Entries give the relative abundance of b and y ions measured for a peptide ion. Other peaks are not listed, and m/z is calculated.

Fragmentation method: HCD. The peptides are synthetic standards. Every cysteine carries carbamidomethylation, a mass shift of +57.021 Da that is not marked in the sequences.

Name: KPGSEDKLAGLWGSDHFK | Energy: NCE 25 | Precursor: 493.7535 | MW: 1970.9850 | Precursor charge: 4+
m/z  RA  assignment
147.1128  69  y1
216.1237  28  y3 2+
226.1550  44  b2
273.6372  16  y4 2+
294.1812  83  y2
317.1532  74  y5 2+
345.6639  215  y6 2+
371.6901  27  b7 2+
410.8804  52  y11 3+
428.2312  173  b12 3+
428.2322  173  b8 2+
431.2401  85  y3
438.7036  289  y7 2+
453.5787  53  y12 3+
463.7507  91  b9 2+
476.2490  16  b14 3+
491.9210  142  y13 3+
492.2614  319  b10 2+
495.2456  34  y8 2+
499.2511  107  b5
523.7563  119  y9 2+
546.2671  89  y4
548.8035  792  b11 2+
559.2749  280  y10 2+
560.2776  66  b16 3+
582.9531  66  y16 3+
609.3004  67  b17 3+
614.2780  135  b6
615.3040  821  y17 3+
615.8170  112  y11 2+
633.2991  214  y5
641.8431  56  b12 2+
670.3539  52  b13 2+
679.8644  11  y12 2+
690.3206  1000  y6
737.3779  12  y13 2+
742.3730  152  b7
771.3834  51  b15 2+
839.9128  9  b16 2+
845.4152  18  y15 2+
855.4570  22  b8
873.9259  47  y16 2+
876.3999  194  y7
926.4942  19  b9
983.5156  16  b10
989.4839  9  y8
1046.5054  22  y9
1117.5425  12  y10

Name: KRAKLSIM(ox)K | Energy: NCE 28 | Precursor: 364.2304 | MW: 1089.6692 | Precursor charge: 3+
m/z  RA  assignment
147.1128  567  y1
294.1482  957  y2
299.2134  842  b5 2+
356.2405  472  b3
399.2714  456  b7 2+
481.7944  365  y8 2+
484.3354  717  b4
494.2643  1000  y4
607.3484  370  y5

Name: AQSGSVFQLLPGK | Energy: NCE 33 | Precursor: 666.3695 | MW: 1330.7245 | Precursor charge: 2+
m/z  RA  assignment
147.1128  80  y1
200.1030  88  b2
204.1343  118  y2
287.1350  39  b3
301.1870  1000  y3
344.1565  24  b4
401.7447  8  y7 2+
414.2711  162  y4
431.1885  11  b5
527.3552  44  y5
530.2569  15  b6
655.4138  43  y6
677.3253  15  b7
802.4822  126  y7
805.3839  21  b8
901.5505  31  y8
918.4680  39  b9
988.5826  37  y9
1031.5520  9  b10
1045.6040  58  y10
1132.6361  49  y11

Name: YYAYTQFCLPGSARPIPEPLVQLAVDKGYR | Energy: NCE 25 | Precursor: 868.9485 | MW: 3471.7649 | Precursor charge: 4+
m/z  RA  assignment
175.1190  21  y1
262.1530  29  y4 2+
327.1339  696  b2
395.2037  49  y3
398.1711  719  b3
404.7192  39  y7 2+
461.2613  29  y8 2+
523.2987  167  y4
525.2905  61  y9 2+
561.2344  82  b4
574.8248  73  y10 2+
638.3256  66  y5
662.2820  35  b5
679.8932  158  y12 2+
737.3940  98  y6
755.0901  464  y21 3+
790.3406  47  b6
792.7848  166  y22 3+
792.9409  110  y14 2+
808.4312  240  y7
846.1284  332  y23 3+
895.1511  555  y24 3+
898.0093  34  y16 2+
921.5153  133  y8
937.4091  37  b7
937.8373  251  y25 3+
971.5199  529  y26 3+
976.0598  19  y17 2+
1025.8744  282  y27 3+
1026.8634  252  b27 3+
1049.5533  417  y28 3+
1049.5739  417  y9
1055.0944  16  y19 2+
1058.0039  38  b18 2+
1083.6051  37  y20 2+
1132.1315  1000  y21 2+
1148.6422  61  y10
1163.0723  24  b20 2+
1188.6736  169  y22 2+
1210.5238  19  b9
1261.7263  21  y11
1268.6888  258  y23 2+
1342.2230  172  y24 2+
1358.7791  35  y12

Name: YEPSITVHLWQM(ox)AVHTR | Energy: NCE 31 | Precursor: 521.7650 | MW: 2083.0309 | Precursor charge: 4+
m/z  RA  assignment
175.1190  106  y1
207.1164  110  y3 2+
256.6506  24  y4 2+
276.1666  164  y2
293.1132  863  b2
365.6869  46  y6 2+
386.5343  29  y9 3+
413.2256  520  y3
429.7162  70  y7 2+
432.2206  89  y10 3+
465.2434  34  y11 3+
498.9260  87  y12 3+
512.2939  277  y4
522.7558  170  y8 2+
536.6207  138  y13 3+
565.6313  317  y14 3+
579.2979  193  y9 2+
583.3311  344  y5
597.9823  1000  y15 3+
647.8273  504  y10 2+
697.3615  169  y11 2+
730.3665  243  y6
747.8854  525  y12 2+
804.4274  337  y13 2+
847.9434  702  y14 2+
858.4250  268  y7
1044.5044  276  y8
1157.5884  120  y9
1294.6473  57  y10

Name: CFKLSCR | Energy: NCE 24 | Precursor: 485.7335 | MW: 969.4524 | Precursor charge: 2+
m/z  RA  assignment
175.1190  105  y1
308.1064  397  b2
332.1840  261  y5 2+
335.1496  53  y2
405.7182  188  y6 2+
422.1816  548  y3
436.2013  93  b3
535.2657  1000  y4
549.2853  193  b4
636.3174  29  b5
663.3607  978  y5
796.3480  28  b6
810.4291  90  y6